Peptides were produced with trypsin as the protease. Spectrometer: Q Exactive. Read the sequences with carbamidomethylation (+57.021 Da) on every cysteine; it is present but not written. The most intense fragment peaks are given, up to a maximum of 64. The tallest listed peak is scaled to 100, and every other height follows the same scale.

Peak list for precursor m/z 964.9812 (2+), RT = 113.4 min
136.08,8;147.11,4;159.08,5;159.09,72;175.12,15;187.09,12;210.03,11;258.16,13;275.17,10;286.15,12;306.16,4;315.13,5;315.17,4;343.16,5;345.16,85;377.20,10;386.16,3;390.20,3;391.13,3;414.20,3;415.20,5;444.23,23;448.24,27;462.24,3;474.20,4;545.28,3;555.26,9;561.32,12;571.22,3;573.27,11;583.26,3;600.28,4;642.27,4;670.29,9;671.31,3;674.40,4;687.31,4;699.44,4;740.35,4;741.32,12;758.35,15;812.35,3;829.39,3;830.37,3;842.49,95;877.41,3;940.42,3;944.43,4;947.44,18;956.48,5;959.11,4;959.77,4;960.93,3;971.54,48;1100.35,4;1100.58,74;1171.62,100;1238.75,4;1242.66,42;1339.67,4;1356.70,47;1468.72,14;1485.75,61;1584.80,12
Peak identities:
175.12 → y1 +R
306.16 → y2 +M
377.20 → y3 +A
448.24 → y4 +A
561.32 → y5 +I
674.40 → y6 +L
842.49 → y8 +PA
971.54 → y9 +E
1100.58 → y10 +E
1171.62 → y11 +A
1242.66 → y12 +A
1356.70 → y13 +N
1485.75 → y14 +E
1584.80 → y15 +V
159.08 → b2 +SA
345.16 → b3 +W
444.23 → b4 +V
573.27 → b5 +E
687.31 → b6 +N
758.35 → b7 +A
829.39 → b8 +A
1339.67 → y13-NH3
1468.72 → y14-NH3
555.26 → b5-H2O
670.29 → b6-NH3
740.35 → b7-H2O
741.32 → b7-NH3
812.35 → b8-NH3
940.42 → b9-H2O
545.28 → a5
956.48 → precursor-NH3++
258.16 → int WV-CO
286.15 → int WV
315.13 → int ENA
343.16 → int VEN
414.20 → int VENA
415.20 → int WVE
159.09 → imm(W)
Candidate: SAWVENAAEEPALIAAMR
Est. probability: 99%
Not ruled out: none
Modified residues: none; Elemental formula: C84H133N23O27S; Calculated mass: 1927.9462 Da; Bond coverage: 15 of 17; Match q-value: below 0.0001; Measured neutral mass: 1927.948 Da; Order taken from the database: S1-A2, P11-A12